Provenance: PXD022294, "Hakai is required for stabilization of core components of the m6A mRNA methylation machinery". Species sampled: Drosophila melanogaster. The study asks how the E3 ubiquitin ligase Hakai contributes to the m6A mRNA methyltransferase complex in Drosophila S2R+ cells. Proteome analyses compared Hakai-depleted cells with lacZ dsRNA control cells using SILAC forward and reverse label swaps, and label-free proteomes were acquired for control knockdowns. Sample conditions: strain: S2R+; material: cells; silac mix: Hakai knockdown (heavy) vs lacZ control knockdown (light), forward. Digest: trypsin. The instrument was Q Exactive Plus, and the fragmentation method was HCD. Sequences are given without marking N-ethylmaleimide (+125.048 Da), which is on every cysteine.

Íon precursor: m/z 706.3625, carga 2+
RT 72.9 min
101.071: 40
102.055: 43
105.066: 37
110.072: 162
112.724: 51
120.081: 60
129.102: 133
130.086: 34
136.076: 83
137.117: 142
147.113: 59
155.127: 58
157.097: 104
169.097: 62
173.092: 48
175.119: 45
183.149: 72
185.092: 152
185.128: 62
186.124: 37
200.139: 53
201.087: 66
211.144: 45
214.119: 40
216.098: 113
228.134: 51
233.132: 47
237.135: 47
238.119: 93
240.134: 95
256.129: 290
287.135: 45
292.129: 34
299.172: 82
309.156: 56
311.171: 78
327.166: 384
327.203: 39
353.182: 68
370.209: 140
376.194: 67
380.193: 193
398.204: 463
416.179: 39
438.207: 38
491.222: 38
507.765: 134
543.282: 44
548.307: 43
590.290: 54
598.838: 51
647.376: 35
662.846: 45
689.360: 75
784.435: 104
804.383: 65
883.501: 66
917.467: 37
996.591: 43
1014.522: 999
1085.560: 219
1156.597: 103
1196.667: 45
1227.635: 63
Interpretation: SPAAAPLDVVDNSR [confident]
Theoretical neutral mass: 1410.7103 Da
Mass error: +0.1 ppm
Share of listed intensity explained: 69%
Cleavages seen: 12 of 13
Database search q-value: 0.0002
Order taken from the database: N12-S13
What each peak is: 157.097 [a2] | 169.097 [internal-PA] | 175.119 [y1] | 183.149 [internal-PL-28] | 185.092 [b2] | 211.144 [internal-PL] | 214.119 [internal-AAA] | 228.134 [a3] | 238.119 [b3-18] | 240.134 [internal-PAA] | 256.129 [b3] | 299.172 [a4] | 309.156 [b4-18] | 311.171 [internal-PAAA] | 327.166 [b4] | 370.209 [a5] | 376.194 [y3] | 380.193 [b5-18] | 398.204 [b5] | 416.179 [internal-VDNS] | 491.222 [y4] | 507.765 [y9^2] | 543.282 [y10^2] | 590.290 [y5] | 662.846 [y13^2] | 689.360 [y6] | 804.383 [y7] | 917.467 [y8] | 1014.522 [y9] | 1085.560 [y10] | 1156.597 [y11] | 1227.635 [y12]